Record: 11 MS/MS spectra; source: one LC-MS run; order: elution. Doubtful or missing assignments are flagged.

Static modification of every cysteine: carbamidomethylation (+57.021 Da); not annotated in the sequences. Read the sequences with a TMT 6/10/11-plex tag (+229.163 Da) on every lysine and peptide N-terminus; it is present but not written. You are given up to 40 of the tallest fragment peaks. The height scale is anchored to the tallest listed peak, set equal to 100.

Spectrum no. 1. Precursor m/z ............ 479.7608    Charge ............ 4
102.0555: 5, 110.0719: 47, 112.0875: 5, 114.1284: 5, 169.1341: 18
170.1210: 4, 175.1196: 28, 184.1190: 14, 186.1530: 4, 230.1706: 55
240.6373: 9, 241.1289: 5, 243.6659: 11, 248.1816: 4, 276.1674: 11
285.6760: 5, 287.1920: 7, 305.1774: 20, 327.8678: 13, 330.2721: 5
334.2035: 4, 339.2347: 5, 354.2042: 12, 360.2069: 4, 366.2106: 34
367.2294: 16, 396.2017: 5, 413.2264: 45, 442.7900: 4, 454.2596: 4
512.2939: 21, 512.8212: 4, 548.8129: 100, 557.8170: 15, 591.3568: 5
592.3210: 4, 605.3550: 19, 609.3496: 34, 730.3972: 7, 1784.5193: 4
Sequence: HSTKS[Phospho]DLPVHTR, likely, 70%; or HST[Phospho]KSDLPVHTR, long shot, 25%
Same sequence; the site is what is uncertain.
Protein's organism: Mus musculus
Ions assigned (top candidate): y1 175.12 | y2 276.17 | y3 413.23 | y4 512.29 | y5 609.35 | y5++ 305.18 | b1 367.23 | b1++ 184.12 | b2 454.26 | y3-NH3 396.20 | y5-NH3 592.32 | b6-H3PO4++ 548.81 | b7-H3PO4++ 605.36 | a1 339.23 | Imm-H 110.07 | Imm-R-NH3 112.09 | cleaved tag 230.17

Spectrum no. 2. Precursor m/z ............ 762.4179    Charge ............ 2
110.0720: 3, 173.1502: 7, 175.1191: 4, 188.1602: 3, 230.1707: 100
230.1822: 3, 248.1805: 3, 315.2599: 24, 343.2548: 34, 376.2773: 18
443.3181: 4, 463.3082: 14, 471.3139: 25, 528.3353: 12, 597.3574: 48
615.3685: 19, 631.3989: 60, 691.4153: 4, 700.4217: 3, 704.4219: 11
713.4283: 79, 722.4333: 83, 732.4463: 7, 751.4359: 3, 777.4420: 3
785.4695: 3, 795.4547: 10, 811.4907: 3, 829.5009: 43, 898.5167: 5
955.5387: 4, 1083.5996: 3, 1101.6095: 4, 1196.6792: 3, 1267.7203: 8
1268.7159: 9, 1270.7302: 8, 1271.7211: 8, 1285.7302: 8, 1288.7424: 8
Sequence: IQGS[Phospho]PTPASK, near certain, 98%
Precursor mass error: +3.3 ppm | Share of listed intensity explained: 70% | Protein's organism: Mus musculus
Ions assigned: y1 376.28 | y2 463.31 | y4 631.40 | y5 732.45 | y6 829.50 | b1 343.25 | b2 471.31 | b3 528.34 | y6-H2O 811.49 | y7-H3PO4 898.52 | y8-H3PO4 955.54 | y9-H3PO4 1083.60 | b4-H3PO4 597.36 | b6-H3PO4 795.45 | a1 315.26 | a2 443.32 | parent-H3PO4++ 713.43 | cleaved tag 230.17

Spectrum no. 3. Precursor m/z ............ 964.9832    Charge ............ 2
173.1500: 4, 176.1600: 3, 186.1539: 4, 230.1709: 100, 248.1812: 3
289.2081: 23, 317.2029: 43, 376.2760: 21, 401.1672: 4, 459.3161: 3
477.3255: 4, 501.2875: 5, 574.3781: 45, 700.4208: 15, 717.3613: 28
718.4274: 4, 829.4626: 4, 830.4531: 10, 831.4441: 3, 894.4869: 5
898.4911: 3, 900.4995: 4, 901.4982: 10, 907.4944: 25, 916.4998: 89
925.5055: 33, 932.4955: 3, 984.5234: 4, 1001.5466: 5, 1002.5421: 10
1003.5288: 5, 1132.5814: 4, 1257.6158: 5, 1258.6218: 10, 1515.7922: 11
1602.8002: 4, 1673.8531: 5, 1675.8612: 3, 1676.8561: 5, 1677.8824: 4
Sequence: SPSTDITAEGS[Phospho]PTK, near certain, 99%
Precursor mass error: -1.4 ppm | Share of listed intensity explained: 58% | Protein's organism: Mus musculus
Ions assigned: y1 376.28 | y2 477.33 | y3 574.38 | b1 317.20 | b3 501.29 | b5 717.36 | b6 830.45 | b8 1002.54 | y2-H2O 459.32 | y5-H3PO4 700.42 | y6-H3PO4 829.46 | y7-H3PO4 900.50 | y8-H3PO4 1001.55 | b8-H2O 984.52 | b11-H3PO4 1257.62 | a1 289.21 | internal-PSTD 401.17 | cleaved tag 230.17

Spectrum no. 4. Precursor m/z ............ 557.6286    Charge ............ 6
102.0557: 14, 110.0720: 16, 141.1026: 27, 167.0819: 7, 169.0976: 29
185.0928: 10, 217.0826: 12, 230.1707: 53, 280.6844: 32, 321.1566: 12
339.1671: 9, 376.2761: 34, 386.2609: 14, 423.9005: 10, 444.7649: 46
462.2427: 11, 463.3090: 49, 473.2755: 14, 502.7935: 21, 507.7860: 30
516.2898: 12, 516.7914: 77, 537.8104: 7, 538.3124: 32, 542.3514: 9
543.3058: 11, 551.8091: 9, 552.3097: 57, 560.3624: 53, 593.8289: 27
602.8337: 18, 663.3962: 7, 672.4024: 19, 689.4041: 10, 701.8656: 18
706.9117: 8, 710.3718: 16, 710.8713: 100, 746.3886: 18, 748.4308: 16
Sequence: LELDGGQMRLT[Phospho]VNLDCLRVGCAPSK, toss-up, 60%; or other, toss-up, 40%
Ions assigned: y1 376.28 | y2 463.31 | y3 560.36 | y3++ 280.68 | y8++ 552.31 | y11++ 746.39 | y3-H2O 542.35 | y8-H2O++ 543.31 | Imm-E 102.06 | cleaved tag 230.17

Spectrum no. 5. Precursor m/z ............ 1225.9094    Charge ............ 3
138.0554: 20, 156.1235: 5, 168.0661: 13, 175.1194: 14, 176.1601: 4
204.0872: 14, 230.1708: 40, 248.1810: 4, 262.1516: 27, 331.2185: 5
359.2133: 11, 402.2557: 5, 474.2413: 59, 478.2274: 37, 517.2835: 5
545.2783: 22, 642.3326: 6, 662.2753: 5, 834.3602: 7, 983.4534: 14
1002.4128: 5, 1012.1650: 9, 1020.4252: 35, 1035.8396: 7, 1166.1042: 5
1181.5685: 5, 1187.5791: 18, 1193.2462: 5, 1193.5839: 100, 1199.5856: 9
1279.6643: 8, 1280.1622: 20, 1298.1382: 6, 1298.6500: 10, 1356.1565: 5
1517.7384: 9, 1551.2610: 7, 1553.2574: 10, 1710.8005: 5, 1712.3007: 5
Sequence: EDAPPEDKESESEAKLDGETAS[Phospho]DSESR, likely, 80%; or EDAPPEDKESESEAKLDGET[Phospho]ASDSESR, long shot, 10%
Same sequence; the site is what is uncertain.
Protein's organism: Mus musculus
Ions assigned (top candidate): y1 175.12 | y2 262.15 | y4 478.23 | b1 359.21 | b2 474.24 | b3 545.28 | b4 642.33 | b7 983.45 | b17++ 1279.66 | y6-H3PO4 662.28 | y8-H3PO4 834.36 | y10-H3PO4 1020.43 | y20-H3PO4++ 1298.14 | a1 331.22 | a3 517.28 | parent-H3PO4+++ 1193.25 | cleaved tag 230.17 | b17++ M+1 1280.16 | y20-H3PO4++ M+1 1298.65

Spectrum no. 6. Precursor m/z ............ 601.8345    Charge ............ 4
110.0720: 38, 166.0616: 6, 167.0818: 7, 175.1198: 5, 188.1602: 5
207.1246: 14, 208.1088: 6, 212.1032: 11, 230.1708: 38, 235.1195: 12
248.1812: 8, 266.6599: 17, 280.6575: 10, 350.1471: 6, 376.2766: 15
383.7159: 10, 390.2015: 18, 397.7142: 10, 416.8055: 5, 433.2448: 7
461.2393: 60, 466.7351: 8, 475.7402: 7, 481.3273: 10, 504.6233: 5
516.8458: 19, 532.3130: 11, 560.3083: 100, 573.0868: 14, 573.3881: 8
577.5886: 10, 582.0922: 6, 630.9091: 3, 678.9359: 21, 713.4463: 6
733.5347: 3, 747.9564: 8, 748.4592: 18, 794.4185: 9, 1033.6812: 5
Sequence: CAVPHSS[Phospho]PNLAEVKK, very likely, 95%
Precursor mass error: +5.6 ppm | Share of listed intensity explained: 73% | Protein's organism: Mus musculus
Ions assigned: y1 376.28 | y2 733.53 | y3++ 416.81 | y4++ 481.33 | y5++ 516.85 | y6++ 573.39 | y8++ 678.94 | b1 390.20 | b2 461.24 | b3 560.31 | b5 794.42 | b5++ 397.71 | y9-H3PO4++ 713.45 | b7-H3PO4++ 475.74 | a2 433.24 | a3 532.31 | internal-PH-CO 207.12 | internal-PN 212.10 | internal-PH 235.12 | Imm-H 110.07 | cleaved tag 230.17

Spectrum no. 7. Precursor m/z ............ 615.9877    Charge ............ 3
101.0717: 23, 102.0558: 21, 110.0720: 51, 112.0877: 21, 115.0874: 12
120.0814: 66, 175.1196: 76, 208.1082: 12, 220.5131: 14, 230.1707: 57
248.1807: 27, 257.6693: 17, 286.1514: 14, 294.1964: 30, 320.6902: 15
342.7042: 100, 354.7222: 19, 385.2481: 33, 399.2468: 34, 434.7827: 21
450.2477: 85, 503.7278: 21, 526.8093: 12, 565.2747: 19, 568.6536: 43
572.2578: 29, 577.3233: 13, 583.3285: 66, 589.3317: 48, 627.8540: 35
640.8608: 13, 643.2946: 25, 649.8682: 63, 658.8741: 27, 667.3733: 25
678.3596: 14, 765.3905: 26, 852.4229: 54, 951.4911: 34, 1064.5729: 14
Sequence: QRTS[Phospho]IVSSLDFQR, very likely, 85%; or QRT[Phospho]SIVSSLDFQR, long shot, 15%
Same sequence; the site is what is uncertain.
Precursor mass error: +3.5 ppm | Share of listed intensity explained: 59% | Protein's organism: Mus musculus
Ions assigned (top candidate): y1 175.12 | y3 450.25 | y4 565.27 | y5 678.36 | y6 765.39 | y7 852.42 | y8 951.49 | y9 1064.57 | b2++ 257.67 | y2-NH3 286.15 | b4-H3PO4++ 342.70 | b5-H3PO4++ 399.25 | b10-H3PO4++ 649.87 | parent-H3PO4+++ 583.33 | Imm-Q 101.07 | Imm-R-NH3 112.09 | Imm-F 120.08 | cleaved tag 230.17

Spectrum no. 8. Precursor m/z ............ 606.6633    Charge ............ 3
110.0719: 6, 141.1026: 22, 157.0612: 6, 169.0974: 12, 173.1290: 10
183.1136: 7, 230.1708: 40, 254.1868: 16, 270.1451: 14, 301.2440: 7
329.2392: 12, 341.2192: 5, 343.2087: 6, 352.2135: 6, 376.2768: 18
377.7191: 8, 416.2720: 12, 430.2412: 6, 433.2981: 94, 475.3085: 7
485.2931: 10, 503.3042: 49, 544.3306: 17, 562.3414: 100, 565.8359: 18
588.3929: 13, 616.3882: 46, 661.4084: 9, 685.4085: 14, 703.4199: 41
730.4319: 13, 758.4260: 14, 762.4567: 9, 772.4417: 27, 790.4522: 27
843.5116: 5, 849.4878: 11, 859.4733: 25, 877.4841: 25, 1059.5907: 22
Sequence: VSSLSSSLS[Phospho]VEGK, near certain, 99%
Precursor mass error: +5.0 ppm | Share of listed intensity explained: 81% | Protein's organism: Mus musculus
Ions assigned: y1 376.28 | y2 433.30 | y3 562.34 | y4 661.41 | b1 329.24 | b2 416.27 | b3 503.30 | b4 616.39 | b5 703.42 | b6 790.45 | b7 877.48 | y3-H2O 544.33 | y5-H3PO4 730.43 | y6-H3PO4 843.51 | b3-H2O 485.29 | b5-H2O 685.41 | b6-H2O 772.44 | b7-H2O 859.47 | b9-H3PO4 1059.59 | a1 301.24 | a3 475.31 | a4 588.39 | a6 762.46 | a7 849.49 | cleaved tag 230.17

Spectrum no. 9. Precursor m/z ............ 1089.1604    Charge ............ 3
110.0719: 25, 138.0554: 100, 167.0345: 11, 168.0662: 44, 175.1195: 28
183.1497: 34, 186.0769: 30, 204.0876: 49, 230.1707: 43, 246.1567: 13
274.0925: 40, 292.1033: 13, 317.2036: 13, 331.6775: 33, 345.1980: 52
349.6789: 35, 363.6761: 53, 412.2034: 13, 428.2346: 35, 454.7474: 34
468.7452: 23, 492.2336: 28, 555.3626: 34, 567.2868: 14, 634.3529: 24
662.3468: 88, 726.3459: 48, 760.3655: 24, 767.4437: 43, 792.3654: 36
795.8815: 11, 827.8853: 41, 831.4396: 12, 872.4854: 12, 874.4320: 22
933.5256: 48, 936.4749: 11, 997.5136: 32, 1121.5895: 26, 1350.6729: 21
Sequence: DM[Oxidation]PHPLAGSSSEEAVGGDSTPS[Phospho]PDLLM[Oxidation]AR, likely, 70%; or DM[Oxidation]PHPLAGSSSEEAVGGDST[Phospho]PSPDLLM[Oxidation]AR, long shot, 10%; or DM[Oxidation]PHPLAGSSSEEAVGGDS[Phospho]TPSPDLLM[Oxidation]AR, long shot, 5%
Same sequence; the site is what is uncertain.
Protein's organism: Mus musculus
Ions assigned (top candidate): y1 175.12 | y2 246.16 | y7 831.44 | b1 345.20 | b2 492.23 | b4 726.35 | b4++ 363.68 | b5++ 412.20 | b6 936.47 | b6++ 468.75 | b13++ 792.37 | b14++ 827.89 | y5-CH4SO 555.36 | y7-CH4SO 767.44 | y9-H3PO4 997.51 | b2-CH4SO 428.23 | b4-CH4SO 662.35 | b6-CH4SO 872.49 | b9-H2O++ 567.29 | a1 317.20 | Imm-H 110.07 | cleaved tag 230.17

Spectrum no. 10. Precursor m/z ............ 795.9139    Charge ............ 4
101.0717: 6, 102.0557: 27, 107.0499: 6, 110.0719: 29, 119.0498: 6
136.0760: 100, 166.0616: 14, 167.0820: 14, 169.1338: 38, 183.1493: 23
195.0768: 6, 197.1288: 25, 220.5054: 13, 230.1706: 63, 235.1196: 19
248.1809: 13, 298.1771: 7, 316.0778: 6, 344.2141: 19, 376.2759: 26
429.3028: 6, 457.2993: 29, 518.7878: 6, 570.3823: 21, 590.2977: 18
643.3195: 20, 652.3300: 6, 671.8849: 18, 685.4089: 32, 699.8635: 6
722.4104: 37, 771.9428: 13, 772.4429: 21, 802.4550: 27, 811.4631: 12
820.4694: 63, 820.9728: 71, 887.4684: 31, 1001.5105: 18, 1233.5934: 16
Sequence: NILDSDNYS[Phospho]PIPVTSEETYKK, near certain, 98%
Precursor mass error: +0.5 ppm | Share of listed intensity explained: 74% | Protein's organism: Mus musculus
Ions assigned: y1 376.28 | y7++ 671.88 | y8++ 722.41 | y9++ 771.94 | y10++ 820.47 | b1 344.21 | b2 457.30 | b3 570.38 | b4 685.41 | b5 772.44 | b6 887.47 | b7 1001.51 | y10-H2O++ 811.46 | b9-H3PO4 1233.59 | a2 429.30 | internal-PV-CO 169.13 | internal-PV 197.13 | internal-PVT 298.18 | Imm-E 102.06 | Imm-Y 136.08 | cleaved tag 230.17 | y10++ M+1 820.97

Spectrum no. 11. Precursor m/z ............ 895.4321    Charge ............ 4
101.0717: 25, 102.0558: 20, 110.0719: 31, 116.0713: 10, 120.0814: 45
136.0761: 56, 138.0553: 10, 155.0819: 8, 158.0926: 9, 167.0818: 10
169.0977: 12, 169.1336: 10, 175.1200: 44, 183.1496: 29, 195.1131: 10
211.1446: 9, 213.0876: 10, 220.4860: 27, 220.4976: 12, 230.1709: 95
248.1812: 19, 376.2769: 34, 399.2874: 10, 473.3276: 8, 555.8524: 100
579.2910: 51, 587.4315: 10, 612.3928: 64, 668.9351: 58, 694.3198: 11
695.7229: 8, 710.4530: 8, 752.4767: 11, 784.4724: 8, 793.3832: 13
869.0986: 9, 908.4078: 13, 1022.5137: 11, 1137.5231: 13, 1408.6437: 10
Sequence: KPITPDLLM[Oxidation]T[Phospho]PS[Phospho]DQGDVDLDVDFAADR, very likely, 90%
Precursor mass error: +8.0 ppm | Share of listed intensity explained: 64% | Protein's organism: Mus musculus
Ions assigned: y1 175.12 | y5 579.29 | y6 694.32 | y7 793.38 | y8 908.41 | b1 587.43 | b3++ 399.29 | b6++ 555.85 | b7++ 612.39 | b8++ 668.94 | b13++ 1022.51 | y1-NH3 158.09 | internal-PI-CO 183.15 | internal-PI 211.14 | internal-PD 213.09 | Imm-Q 101.07 | Imm-F 120.08 | cleaved tag 230.17

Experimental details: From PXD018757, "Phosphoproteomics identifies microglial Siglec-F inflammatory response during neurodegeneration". Origin (species): Mus musculus. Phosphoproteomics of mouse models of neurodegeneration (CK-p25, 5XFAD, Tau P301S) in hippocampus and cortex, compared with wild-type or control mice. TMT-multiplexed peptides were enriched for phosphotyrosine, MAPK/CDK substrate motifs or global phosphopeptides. Sample conditions: method: TMT labelled, phosphopeptide enrichment, LC-MS/MS. Protease used: trypsin. Precursor fragmentation: HCD.